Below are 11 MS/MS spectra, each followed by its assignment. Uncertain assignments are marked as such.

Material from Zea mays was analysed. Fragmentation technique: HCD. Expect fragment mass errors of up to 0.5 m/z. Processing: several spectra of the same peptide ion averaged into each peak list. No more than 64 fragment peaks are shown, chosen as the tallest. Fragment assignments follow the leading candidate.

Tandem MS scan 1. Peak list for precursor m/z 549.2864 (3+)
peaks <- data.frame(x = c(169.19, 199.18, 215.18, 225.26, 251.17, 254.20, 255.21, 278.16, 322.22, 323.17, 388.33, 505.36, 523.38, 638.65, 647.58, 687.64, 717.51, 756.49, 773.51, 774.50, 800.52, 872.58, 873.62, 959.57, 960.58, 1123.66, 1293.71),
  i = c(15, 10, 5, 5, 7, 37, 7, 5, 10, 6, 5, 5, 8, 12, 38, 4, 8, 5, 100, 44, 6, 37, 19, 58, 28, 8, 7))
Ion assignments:
  254.20 b3
  322.22 y2
  505.36 y4-NH3
  638.65 y12-H2O++
  647.58 y12++
  773.51 y7
  872.58 y8
  959.57 y9
  960.58 y9 13C
  1293.71 y12
Rank 1: GPVVGNYSVGGHSIFR (0.90)

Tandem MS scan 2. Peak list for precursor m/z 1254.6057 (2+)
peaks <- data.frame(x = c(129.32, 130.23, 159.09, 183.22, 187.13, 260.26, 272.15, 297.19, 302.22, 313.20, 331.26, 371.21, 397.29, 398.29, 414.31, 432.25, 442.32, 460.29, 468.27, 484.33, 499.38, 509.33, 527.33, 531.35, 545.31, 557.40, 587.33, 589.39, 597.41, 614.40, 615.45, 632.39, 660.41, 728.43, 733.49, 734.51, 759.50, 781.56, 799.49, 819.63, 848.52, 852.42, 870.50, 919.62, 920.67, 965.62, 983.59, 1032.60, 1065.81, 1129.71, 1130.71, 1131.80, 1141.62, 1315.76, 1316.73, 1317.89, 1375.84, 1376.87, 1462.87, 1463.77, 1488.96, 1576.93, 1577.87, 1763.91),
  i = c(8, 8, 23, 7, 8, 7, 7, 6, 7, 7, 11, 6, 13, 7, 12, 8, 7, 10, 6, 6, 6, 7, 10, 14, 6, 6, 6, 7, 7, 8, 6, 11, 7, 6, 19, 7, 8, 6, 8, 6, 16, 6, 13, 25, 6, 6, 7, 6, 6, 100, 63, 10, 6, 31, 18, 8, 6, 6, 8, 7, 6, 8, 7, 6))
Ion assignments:
  129.32 y1-H2O
  130.23 y1-NH3
  159.09 Imm-W
  260.26 y2
  313.20 b3-H2O
  331.26 b3 or y3
  414.31 b4-H2O
  432.25 b4
  442.32 y4-H2O
  460.29 y4
  527.33 b5-H2O
  531.35 y5
  545.31 b5
  632.39 b6 or y6
  728.43 b7-H2O
  733.49 y7
  734.51 y7 13C
  848.52 y8
  919.62 y9
  920.67 y9 13C
  1032.60 y10
  1129.71 y11
  1130.71 y11 13C
  1315.76 y12
  1316.73 y12 13C
  1462.87 y13
  1463.77 y13 13C
  1576.93 y14
  1577.87 y14 13C
Rank 1: GSWTLSNGENFWPIADTTAEALK (0.99)

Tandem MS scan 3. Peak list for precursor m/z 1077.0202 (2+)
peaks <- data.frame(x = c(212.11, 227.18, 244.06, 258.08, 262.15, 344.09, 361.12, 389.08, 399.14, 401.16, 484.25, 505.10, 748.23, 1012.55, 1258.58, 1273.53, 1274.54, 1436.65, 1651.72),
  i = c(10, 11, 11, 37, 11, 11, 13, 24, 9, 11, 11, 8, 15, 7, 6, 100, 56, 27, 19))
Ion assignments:
  258.08 b3
  361.12 a4
  389.08 b4
  484.25 b5-H2O
  748.23 y6
  1258.58 b12-H2O
  1273.53 y11
  1274.54 y11 13C
  1436.65 y12
  1651.72 y14
Rank 1: GSIMISQYPSLVEEWSNGR (0.90)

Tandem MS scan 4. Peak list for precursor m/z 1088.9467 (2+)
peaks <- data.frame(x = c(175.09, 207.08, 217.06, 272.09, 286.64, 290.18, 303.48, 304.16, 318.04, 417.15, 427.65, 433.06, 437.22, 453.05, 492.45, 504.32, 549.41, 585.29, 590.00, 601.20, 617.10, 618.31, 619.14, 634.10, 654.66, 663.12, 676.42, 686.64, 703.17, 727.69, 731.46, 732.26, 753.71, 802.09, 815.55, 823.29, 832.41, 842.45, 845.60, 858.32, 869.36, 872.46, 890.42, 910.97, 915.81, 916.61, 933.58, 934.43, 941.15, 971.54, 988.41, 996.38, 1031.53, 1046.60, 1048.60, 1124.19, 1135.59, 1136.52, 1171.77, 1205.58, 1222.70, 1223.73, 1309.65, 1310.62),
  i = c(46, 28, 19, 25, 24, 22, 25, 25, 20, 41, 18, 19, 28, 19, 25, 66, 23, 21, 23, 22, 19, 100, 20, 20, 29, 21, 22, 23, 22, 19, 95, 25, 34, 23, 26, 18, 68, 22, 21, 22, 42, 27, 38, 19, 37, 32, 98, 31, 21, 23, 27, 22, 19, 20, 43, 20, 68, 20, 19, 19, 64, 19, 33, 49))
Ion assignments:
  175.09 y1
  207.08 a2
  217.06 b2-H2O
  304.16 b3-H2O
  417.15 y3
  437.22 b4
  504.32 y4
  618.31 y5
  619.14 y5 13C
  731.46 y6
  732.26 y6 13C
  815.55 y7-NH3
  832.41 y7
  933.58 y8
  934.43 y8 13C
  1031.53 y9-NH3
  1048.60 y9
  1135.59 y10
  1136.52 y10 13C
  1205.58 y11-NH3
  1222.70 y11
  1223.73 y11 13C
  1309.65 y12
Rank 1: FSSDSNDDSSSDTTLNSNQR (0.99)

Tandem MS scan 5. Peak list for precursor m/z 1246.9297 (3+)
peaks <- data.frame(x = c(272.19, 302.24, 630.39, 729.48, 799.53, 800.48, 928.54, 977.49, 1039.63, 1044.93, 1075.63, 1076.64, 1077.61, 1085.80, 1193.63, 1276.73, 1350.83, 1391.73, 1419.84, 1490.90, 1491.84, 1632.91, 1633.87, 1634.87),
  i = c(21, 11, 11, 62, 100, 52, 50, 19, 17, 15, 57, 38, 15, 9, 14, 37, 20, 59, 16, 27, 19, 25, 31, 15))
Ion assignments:
  272.19 y2
  799.53 y8
  800.48 y8 13C
  928.54 y9
  1039.63 b9
  1044.93 y20++
  1075.63 y10
  1076.64 y10 13C
  1350.83 y25++
  1419.84 b12-NH3
  1632.91 b14-H2O
  1633.87 b14-NH3
  1634.87 b14-NH3 13C
Rank 1: ILPVHYSDNYFSLTPGENMAVDISFEAPQGSSPR (0.60)

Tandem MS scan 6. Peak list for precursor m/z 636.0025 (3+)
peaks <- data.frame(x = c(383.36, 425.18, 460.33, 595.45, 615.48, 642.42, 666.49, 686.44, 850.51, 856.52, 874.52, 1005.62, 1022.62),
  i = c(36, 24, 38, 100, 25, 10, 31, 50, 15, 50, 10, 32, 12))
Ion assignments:
  425.18 y4-H2O
  460.33 b4
  666.49 y13-H2O++ or a6
  686.44 y6
  850.51 b8
  856.52 y8
  1022.62 a10
Rank 1: GFVRPHVGAEVADQAPQK (0.60)

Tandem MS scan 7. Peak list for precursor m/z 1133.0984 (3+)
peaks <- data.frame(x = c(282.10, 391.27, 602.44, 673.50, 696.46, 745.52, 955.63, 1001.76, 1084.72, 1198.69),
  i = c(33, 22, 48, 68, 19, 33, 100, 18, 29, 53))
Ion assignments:
  602.44 y6
  673.50 y7
  1198.69 y12
Rank 1: HELVDDEEDS(+79.97)DGS(+79.97)GES(+79.97)EEDEPLAAIVTAAK (0.60)

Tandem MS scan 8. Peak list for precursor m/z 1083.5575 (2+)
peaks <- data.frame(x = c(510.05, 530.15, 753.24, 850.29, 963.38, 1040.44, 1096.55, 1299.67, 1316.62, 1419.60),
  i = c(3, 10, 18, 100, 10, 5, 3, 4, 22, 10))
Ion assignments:
  510.05 b5-H2O
  753.24 y7
  850.29 y8
  963.38 y9
  1040.44 b10
  1299.67 b12-NH3
  1316.62 b12
Rank 1: KDGVQLTANLYLPPGYDSSK (0.60)

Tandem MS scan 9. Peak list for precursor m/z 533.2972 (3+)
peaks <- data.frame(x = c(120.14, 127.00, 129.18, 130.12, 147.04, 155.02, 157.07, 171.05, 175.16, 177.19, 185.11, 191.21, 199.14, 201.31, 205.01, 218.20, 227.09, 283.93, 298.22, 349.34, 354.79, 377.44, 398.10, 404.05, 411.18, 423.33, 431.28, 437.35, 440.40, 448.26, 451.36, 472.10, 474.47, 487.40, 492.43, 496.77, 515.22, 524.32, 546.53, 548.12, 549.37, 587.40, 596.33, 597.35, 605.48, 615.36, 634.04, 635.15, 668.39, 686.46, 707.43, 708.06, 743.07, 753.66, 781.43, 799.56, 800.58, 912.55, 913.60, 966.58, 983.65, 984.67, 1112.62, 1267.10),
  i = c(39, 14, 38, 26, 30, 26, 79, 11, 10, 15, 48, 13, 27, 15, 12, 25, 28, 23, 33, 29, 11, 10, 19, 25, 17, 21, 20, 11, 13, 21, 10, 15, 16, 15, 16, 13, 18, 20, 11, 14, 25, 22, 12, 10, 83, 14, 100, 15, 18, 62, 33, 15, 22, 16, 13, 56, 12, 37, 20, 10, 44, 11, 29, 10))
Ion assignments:
  120.14 Imm-F
  129.18 y1-H2O
  147.04 y1
  157.07 a2
  175.16 y3++
  185.11 b2
  218.20 y2
  349.34 y3
  404.05 y11+++
  431.28 y4-NH3
  448.26 y4
  472.10 y13+++
  492.43 y9++
  549.37 y5
  587.40 a6
  605.48 y11++
  615.36 b6
  634.04 y12++
  668.39 y6-H2O or b7-H2O
  686.46 y6 or b7
  707.43 y13++
  743.07 y14++
  799.56 y7 or b8
  912.55 y8 or b9
  966.58 y9-NH3
  983.65 y9
  984.67 y9 13C
  1112.62 y10
Rank 1: LAFGPEALLHTVMAK (0.99)

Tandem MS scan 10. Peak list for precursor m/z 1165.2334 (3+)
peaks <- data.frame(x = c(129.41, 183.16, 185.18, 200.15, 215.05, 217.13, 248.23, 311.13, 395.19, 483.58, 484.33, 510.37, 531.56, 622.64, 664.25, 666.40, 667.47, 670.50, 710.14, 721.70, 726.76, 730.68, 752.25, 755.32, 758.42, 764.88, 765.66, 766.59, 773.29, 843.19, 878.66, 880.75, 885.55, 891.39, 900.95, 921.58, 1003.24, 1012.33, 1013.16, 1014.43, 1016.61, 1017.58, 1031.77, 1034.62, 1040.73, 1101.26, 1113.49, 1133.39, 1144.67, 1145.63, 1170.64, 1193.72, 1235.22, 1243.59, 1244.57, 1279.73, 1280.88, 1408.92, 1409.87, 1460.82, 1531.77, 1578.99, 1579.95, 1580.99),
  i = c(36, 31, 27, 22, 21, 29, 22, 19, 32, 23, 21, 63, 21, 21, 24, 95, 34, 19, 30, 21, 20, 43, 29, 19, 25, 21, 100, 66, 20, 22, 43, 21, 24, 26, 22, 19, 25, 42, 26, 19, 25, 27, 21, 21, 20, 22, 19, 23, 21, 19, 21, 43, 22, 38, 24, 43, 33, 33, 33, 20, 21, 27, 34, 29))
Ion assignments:
  185.18 b2
  248.23 y2
  395.19 y3
  510.37 y4
  666.40 y6
  667.47 y6 13C
  765.66 y7
  878.66 y8
  1016.61 b9
  1017.58 y20++
  1193.72 y11
  1409.87 y13
  1460.82 b13
  1531.77 b14
  1579.95 y15
  1580.99 y15 13C
Rank 1: IADDYHSVDQ(+0.98)VTDALAQAGLESSN(+0.98)LIVGVDFTK (0.75); or IADDYHSVDQ(+0.98)VTDALAQ(+0.98)AGLESSNLIVGVDFTK (0.20)
Too few site-determining ions to place the modification firmly.

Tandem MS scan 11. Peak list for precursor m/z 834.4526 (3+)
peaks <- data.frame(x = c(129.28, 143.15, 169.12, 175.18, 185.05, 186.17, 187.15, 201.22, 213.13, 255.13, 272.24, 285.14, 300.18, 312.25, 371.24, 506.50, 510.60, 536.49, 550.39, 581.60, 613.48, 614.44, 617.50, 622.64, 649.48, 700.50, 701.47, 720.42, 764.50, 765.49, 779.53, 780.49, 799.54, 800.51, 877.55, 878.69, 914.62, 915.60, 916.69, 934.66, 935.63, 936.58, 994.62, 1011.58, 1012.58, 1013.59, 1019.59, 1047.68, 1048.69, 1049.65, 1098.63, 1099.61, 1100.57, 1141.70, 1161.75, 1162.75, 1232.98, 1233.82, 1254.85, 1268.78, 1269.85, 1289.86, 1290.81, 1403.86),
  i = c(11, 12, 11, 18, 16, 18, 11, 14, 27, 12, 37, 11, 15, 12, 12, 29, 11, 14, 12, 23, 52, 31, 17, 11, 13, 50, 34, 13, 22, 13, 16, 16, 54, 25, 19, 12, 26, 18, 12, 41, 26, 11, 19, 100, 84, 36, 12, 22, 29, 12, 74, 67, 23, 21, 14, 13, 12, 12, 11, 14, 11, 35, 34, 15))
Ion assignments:
  175.18 y1
  272.24 y2
  506.50 y9++
  536.49 b5
  613.48 y5
  617.50 b12++
  649.48 b6
  700.50 y6
  764.50 b7
  765.49 b7 13C
  799.54 y7
  800.51 y7 13C
  877.55 b8
  878.69 b8 13C
  914.62 y8
  915.60 y8 13C
  934.66 b9
  935.63 b9 13C
  994.62 y9-NH3
  1011.58 y9
  1047.68 b10
  1098.63 y10
  1233.82 b12
  1268.78 y12
  1269.85 y12 13C
  1403.86 b14
Rank 1: ITALHLDLGIN(+0.98)AGISPDVSPLMPR (0.99)